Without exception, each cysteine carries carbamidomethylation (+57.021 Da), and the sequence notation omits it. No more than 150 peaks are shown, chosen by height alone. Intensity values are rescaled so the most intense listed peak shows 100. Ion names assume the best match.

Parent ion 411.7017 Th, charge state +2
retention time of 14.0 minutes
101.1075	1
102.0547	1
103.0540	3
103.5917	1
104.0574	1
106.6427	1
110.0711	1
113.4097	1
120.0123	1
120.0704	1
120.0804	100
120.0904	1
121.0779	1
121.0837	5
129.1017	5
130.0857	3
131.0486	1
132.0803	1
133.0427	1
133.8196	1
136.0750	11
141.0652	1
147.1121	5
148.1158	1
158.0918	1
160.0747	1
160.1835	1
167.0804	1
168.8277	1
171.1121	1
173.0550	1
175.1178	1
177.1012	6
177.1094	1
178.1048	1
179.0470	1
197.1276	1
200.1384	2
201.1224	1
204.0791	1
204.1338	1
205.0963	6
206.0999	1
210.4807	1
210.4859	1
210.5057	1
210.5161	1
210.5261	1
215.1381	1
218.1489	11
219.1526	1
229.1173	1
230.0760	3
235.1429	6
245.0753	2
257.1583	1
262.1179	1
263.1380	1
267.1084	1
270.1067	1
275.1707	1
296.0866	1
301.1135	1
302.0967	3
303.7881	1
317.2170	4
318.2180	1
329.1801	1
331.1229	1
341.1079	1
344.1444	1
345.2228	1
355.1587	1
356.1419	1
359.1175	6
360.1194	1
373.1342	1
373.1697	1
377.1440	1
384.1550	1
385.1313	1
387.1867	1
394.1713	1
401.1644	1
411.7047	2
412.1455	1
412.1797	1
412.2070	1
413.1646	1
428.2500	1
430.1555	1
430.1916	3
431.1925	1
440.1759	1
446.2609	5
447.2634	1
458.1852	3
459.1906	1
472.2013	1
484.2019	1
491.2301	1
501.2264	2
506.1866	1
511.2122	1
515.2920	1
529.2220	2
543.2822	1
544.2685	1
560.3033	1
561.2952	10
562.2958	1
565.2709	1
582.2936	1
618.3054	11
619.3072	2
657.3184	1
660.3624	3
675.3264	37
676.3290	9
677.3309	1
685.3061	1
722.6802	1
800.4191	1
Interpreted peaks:
ion	m/z
y1 +K	147.1121
y2 +A	218.1489
y3 +V	317.2170
y4 +E	446.2609
y6 +GD	618.3054
y7 +G	675.3264
b2 +FG	205.0963
b3 +G	262.1179
b4 +D	377.1440
b5 +E	506.1866
y1-H2O	129.1017
y1-NH3	130.0857
y2-H2O	200.1384
y2-NH3	201.1224
y4-H2O	428.2500
y7-H2O	657.3184
a2	177.1012
precursor++	411.7047
internal VA	171.1121
internal GD	173.0550
internal EV	229.1173
internal GGD	230.0760
internal DE	245.0753
internal GDE	302.0967
internal DEV	344.1444
internal GGDE	359.1175
internal GDEV	401.1644
imm. K	101.1075
imm. E	102.0547
imm. F	120.0804
imm. F M+1	121.0837
y1 M+1	148.1158
a2 M+1	178.1048
b2 M+1	206.0999
y2 M+1	219.1526
y3 M+1	318.2180
internal GGDE M+1	360.1194
precursor++ M+1	412.2070
y4 M+1	447.2634
y6 M+1	619.3072
y7 M+1	676.3290
y7 M+2	677.3309
Rank 1: FGGDEVAK
Confidence: very high
Modified residues: none
Elemental formula: C36H55N9O13
Precursor mass error: -3.7 ppm
Matched intensity: 74%
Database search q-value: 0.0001
Peptide ends: one end was not made by the enzyme

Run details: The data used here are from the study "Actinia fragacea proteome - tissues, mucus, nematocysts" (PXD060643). Origin (species): Actinia fragacea. Protease used: trypsin. The measurements used Q Exactive HF as the mass spectrometer and HCD for fragmentation.